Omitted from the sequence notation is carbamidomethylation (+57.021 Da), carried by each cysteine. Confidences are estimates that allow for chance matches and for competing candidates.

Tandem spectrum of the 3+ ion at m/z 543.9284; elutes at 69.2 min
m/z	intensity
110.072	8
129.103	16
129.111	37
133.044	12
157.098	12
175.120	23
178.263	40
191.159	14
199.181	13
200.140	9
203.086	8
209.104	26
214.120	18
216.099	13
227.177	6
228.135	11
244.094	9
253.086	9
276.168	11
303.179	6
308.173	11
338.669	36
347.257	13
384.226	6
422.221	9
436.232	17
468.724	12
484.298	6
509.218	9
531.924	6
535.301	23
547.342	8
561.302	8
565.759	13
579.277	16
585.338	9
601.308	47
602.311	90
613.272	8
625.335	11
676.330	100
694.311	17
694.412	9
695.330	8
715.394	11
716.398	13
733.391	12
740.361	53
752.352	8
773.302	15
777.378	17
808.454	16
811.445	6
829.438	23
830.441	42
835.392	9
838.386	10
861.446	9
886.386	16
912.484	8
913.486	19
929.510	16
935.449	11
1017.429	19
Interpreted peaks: 175.120: y1; 579.277: y4; 676.330: y5; 338.669: y5 2+; 777.378: y6; 935.449: y8; 209.104: b2; 308.173: b3; 436.232: b4; 535.301: b5; 695.330: b6; 752.352: b7; 835.392: b8-H2O; 468.724: b9-H2O 2+; 110.072: immonium H; 133.044: immonium C(cam)
Top hit: AHVQVCGTTPCMLR - almost certain, 99%
PTMs: only the fixed ones | Formula: C66H112N22O20S3 | Theoretical neutral mass: 1628.7585 Da | Protein match: NADH-ubiquinone oxidoreductase chain E protein (nuoE1, Q2K9S9) | Position in protein: 94-107 | Species: Rhizobium etli | Neutral mass: 1628.763 Da

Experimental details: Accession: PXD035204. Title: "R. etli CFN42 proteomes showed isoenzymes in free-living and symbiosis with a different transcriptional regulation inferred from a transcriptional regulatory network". Sample source (organism): Rhizobium etli CFN 42. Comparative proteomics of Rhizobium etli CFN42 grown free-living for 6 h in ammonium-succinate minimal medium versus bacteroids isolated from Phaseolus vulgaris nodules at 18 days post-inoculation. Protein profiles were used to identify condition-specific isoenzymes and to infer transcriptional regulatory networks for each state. Conditions of this sample: strain: CFN42; material: bacteroids from root nodules; setting: symbiosis with Phaseolus vulgaris; time: 18 days post-inoculation. Protein cleavage by trypsin. The measurements used LTQ as the mass spectrometer and HCD for fragmentation.